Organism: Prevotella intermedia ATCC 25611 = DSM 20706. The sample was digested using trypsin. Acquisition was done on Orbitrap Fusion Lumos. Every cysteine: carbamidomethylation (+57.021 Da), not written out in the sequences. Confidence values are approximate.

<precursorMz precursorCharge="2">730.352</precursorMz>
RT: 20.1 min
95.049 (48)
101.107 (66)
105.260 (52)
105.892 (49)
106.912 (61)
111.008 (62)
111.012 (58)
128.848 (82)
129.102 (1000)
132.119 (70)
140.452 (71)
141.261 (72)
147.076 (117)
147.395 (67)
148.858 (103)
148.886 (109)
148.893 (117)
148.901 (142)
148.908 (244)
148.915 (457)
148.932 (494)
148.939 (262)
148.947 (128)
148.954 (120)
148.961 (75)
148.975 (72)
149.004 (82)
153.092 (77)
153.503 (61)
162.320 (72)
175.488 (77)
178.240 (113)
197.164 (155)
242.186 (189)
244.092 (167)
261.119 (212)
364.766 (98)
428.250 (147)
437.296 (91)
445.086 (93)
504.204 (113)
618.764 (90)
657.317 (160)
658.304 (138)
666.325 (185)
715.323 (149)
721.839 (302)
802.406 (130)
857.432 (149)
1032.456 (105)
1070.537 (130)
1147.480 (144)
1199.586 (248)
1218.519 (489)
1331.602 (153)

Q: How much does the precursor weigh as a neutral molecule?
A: Neutral mass: 1458.689 Da; formula: (m/z − 1.00728) × 2.

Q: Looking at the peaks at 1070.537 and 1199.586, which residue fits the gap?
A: It works out to 129.049, which fits glutamate (E) (residue mass 129.043).

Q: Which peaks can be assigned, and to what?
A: 101.107 a1, 147.076 y1, 242.186 b2, 244.092 y2-17, 261.119 y2, 428.250 b4, 504.204 y4, 657.317 b12(2+), 658.304 b6, 721.839 parent-17(2+), 802.406 y7, 857.432 b8, 1032.456 y9, 1070.537 b10, 1147.480 y10, 1199.586 b11, 1218.519 y11, 1331.602 y12

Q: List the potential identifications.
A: KIADDDAKVNENQ 99%

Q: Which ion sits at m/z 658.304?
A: The ion observed at m/z 658.304 is b6. It represents the first 6 residues (KIADDD), charge 1+.

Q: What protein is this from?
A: DUF2179 domain-containing protein (CUC04_00355, A0A2G9IDZ2), residues 296 to 308; the same sequence is also encoded elsewhere (other genes: 12).